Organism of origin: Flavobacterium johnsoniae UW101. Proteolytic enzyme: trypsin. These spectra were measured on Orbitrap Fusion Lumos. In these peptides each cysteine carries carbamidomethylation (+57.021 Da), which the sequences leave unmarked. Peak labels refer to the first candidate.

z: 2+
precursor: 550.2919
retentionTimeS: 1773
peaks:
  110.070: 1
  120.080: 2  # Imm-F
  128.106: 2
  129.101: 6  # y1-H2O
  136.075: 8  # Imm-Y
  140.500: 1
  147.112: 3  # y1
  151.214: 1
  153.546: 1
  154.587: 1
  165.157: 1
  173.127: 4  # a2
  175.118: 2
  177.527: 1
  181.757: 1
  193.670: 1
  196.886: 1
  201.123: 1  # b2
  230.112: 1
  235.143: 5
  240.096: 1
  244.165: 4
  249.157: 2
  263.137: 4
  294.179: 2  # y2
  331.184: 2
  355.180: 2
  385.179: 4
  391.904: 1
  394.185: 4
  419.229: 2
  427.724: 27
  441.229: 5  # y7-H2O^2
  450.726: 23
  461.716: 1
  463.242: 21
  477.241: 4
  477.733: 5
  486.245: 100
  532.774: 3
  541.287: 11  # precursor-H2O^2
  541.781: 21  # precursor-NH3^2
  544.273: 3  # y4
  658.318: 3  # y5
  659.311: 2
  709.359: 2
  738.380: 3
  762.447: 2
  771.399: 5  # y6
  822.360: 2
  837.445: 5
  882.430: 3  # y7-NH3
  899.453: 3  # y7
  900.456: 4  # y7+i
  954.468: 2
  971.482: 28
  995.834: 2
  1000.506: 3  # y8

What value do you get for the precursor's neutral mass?
The expression (m/z − 1.00728) × 2 evaluates to 1098.569 Da.

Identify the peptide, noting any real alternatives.
VTQLNSYFK
Probability: 0.99